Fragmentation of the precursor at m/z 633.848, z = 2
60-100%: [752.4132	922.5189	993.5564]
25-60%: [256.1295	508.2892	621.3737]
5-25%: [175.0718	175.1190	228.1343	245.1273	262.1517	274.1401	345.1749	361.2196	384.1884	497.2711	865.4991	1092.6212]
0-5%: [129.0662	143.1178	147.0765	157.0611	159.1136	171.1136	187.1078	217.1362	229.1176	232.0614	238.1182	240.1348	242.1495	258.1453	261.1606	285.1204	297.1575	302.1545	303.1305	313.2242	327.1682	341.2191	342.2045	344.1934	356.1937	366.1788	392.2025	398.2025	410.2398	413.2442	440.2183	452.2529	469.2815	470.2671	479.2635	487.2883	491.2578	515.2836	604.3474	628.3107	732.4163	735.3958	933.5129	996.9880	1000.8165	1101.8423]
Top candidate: SSVAGLMLFVSR 0.99
PTMs: none
Theoretical neutral mass: 1265.6802 Da
Share of listed intensity explained: 92%
Precursor neutral mass: 1265.681 Da
Annotation: 129.0662 -> int(AG), 143.1178 -> int(VA-CO), 147.0765 -> a(2), 157.0611 -> b(2)-H2O, 159.1136 -> int(SV-CO), 171.1136 -> int(VA), 175.0718 -> b(2), 175.1190 -> y(1), 187.1078 -> int(SV), 228.1343 -> int(VAG), 240.1348 -> int(SVA-H2O), 242.1495 -> int(AGL), 245.1273 -> y(2)-NH3, 256.1295 -> b(3)-H2O, 258.1453 -> int(SVA), 261.1606 -> int(LF), 262.1517 -> y(2), 274.1401 -> b(3), 302.1545 -> int(GLM), 327.1682 -> b(4)-H2O, 341.2191 -> int(VAGL), 344.1934 -> y(3)-NH3, 345.1749 -> b(4), 361.2196 -> y(3), 384.1884 -> b(5)-H2O, 392.2025 -> int(MLF), 487.2883 -> a(6), 491.2578 -> y(4)-NH3, 497.2711 -> b(6)-H2O, 508.2892 -> y(4), 515.2836 -> b(6), 604.3474 -> y(5)-NH3, 621.3737 -> y(5), 628.3107 -> b(7)-H2O, 752.4132 -> y(6), 865.4991 -> y(7), 922.5189 -> y(8), 993.5564 -> y(9), 1092.6212 -> y(10)

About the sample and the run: Sample source (organism): Homo sapiens. The peptide ions were fragmented by HCD.